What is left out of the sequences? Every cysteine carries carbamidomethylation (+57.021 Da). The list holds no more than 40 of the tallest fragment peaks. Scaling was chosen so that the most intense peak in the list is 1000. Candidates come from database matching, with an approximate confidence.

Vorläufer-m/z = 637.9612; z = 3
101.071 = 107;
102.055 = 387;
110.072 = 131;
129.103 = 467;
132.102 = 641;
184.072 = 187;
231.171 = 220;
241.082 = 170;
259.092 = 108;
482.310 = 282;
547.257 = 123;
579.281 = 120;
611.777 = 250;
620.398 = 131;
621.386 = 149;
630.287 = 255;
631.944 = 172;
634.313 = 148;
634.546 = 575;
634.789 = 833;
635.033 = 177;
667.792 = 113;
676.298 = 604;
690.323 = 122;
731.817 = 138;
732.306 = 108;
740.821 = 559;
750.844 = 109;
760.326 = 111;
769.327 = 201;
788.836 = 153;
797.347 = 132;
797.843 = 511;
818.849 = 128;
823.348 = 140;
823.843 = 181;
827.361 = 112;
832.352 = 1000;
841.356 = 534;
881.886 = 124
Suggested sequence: KQGQHQQEEEEEGGSVL (confident)
Formula: C77H122N24O33 | Theoretical neutral mass: 1910.8606 Da | Observed mass: 1910.862 Da | Order not shown by the fragments: K1-E9
Peak assignments:
132.10 y1+
231.17 y2+
547.26 b9++
611.78 b10++
676.30 b11++
740.82 b12++
769.33 b13++
797.84 b14++
841.36 b15++
667.79 b11-NH3++
731.82 b12-H2O++
732.31 b12-NH3++
760.33 b13-H2O++
788.84 b14-H2O++
832.35 b15-H2O++
881.89 b16-H2O++
241.08 internal EE-H2O
259.09 internal EE
101.07 imm(Q)
102.06 imm(E)
110.07 imm(H)

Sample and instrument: Bead-beating lysis in 5% SDS, S-Trap digestion with trypsin, 1 µg peptides on 75 cm PepMap C18 nanoLC, 140 min gradient, Orbitrap Exploris 480 DDA top-15. Conditions of this sample: material: tempeh; extract: SDS lysate, S-Trap tryptic peptides. Digestion of the proteins employed trypsin. For these measurements the instrument was Orbitrap Exploris 480 and fragmentation was done by HCD.